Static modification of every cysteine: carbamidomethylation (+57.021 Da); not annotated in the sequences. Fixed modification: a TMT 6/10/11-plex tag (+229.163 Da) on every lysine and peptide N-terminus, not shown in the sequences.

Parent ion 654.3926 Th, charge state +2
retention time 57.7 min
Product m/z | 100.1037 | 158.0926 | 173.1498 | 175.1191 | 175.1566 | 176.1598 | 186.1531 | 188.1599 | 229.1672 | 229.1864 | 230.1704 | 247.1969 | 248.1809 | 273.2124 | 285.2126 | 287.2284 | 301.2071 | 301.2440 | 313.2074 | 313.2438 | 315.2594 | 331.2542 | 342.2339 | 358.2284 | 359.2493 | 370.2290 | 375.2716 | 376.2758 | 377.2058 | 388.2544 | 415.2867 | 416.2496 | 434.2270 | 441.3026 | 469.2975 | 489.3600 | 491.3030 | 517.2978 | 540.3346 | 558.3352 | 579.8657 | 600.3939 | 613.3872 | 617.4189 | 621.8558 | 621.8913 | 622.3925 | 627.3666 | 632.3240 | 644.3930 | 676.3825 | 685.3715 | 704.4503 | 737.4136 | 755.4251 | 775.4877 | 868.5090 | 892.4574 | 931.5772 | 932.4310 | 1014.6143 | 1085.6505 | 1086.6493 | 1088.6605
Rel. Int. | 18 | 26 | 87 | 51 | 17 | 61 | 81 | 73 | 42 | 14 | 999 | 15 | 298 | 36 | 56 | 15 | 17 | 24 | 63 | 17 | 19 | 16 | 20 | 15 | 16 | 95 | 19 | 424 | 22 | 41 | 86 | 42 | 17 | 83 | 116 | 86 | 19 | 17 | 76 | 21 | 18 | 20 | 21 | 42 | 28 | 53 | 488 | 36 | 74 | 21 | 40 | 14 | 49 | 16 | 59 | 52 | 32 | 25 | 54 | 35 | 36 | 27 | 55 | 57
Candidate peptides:
- M(+15.99)GVASQLK, 99%
Modifications: oxidation on M1
Formula: C51[13C]8H104N12[15N]2O16S
Error: +1.7 ppm
Matched intensity: 58%
Bonds covered: 7 of 7
Organism: Emiliania huxleyi
Measured neutral mass: 1306.771 Da
Residues whose order the peaks leave open: none
Annotation:
tag ion: 230.17
y1-NH3: 359.25
b2-CH4SO: 370.23
y1: 376.28
b1: 377.21
b2: 434.23
b3-CH4SO: 469.30
y2: 489.36
b4-CH4SO: 540.33
y3-NH3: 600.39
y3: 617.42
prec-CH4SO^2+: 622.39
b5-CH4SO: 627.37
y4: 704.45
b6-CH4SO: 755.43
y5: 775.49
b7-CH4SO: 868.51
y7: 931.58
Looks chimeric with: WTDNADK (2+, m/z 654.36): y2 491.30, b2 517.30, b3 632.32, y4 676.38, y6 892.46, b6 932.43

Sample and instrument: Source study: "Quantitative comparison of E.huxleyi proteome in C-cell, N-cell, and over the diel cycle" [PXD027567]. Origin (species): Emiliania huxleyi. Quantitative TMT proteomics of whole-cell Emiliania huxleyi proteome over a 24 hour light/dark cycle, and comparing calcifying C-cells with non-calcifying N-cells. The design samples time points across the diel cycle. Digestion enzyme: trypsin. Measured on Q Exactive HF (HCD).